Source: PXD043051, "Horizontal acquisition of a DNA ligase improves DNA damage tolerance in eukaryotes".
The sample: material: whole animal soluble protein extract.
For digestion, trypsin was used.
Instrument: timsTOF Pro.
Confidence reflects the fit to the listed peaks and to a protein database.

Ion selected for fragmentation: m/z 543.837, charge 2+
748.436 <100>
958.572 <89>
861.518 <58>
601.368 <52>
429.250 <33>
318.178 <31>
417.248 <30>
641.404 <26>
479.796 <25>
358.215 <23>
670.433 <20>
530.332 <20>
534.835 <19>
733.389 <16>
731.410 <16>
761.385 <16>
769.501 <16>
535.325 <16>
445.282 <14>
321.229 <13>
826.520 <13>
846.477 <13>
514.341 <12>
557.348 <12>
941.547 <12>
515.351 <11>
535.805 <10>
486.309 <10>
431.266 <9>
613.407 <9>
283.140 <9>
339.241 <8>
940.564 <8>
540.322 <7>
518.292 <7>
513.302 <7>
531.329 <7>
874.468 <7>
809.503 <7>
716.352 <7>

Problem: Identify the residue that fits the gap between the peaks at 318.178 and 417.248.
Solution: gap=99.070; residue=valine (V); residue mass=99.068

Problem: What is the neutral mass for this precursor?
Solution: 1085.659 Da, which is the difference m/z − 1.00728 multiplied by 2.

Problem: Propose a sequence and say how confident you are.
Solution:
1) KPLFALVGNK (high, 99%)

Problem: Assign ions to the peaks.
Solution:
- 318.178: y3
- 417.248: y4
- 530.332: y5
- 601.368: y6
- 748.436: y7
- 861.518: y8
- 431.266: y8++
- 958.572: y9
- 479.796: y9++
- 339.241: b3
- 486.309: b4
- 557.348: b5
- 670.433: b6
- 769.501: b7
- 826.520: b8
- 940.564: b9
- 513.302: y5-NH3
- 731.410: y7-NH3
- 941.547: y9-NH3
- 321.229: b3-H2O
- 540.322: b5-NH3
- 809.503: b8-NH3
- 534.835: precursor-H2O++
- 535.325: precursor-NH3++
- 358.215: internal PLF
- 429.250: internal PLFA
- 445.282: internal LFAL
- 641.404: internal PLFALV

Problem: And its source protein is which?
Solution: Uncharacterized protein (EDS130_LOCUS32190, A0A815FX19, Adineta ricciae), residues 119 to 128; it is shared, with other genes numbering 7.

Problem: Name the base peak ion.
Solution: That peak, m/z 748.436, is y7: the last 7 residues (FALVGNK), charge 1+.

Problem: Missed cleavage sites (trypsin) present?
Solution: Missed sites: 0.

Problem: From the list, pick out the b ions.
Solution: b3, b4, b5, b6, b7, b8 and b9.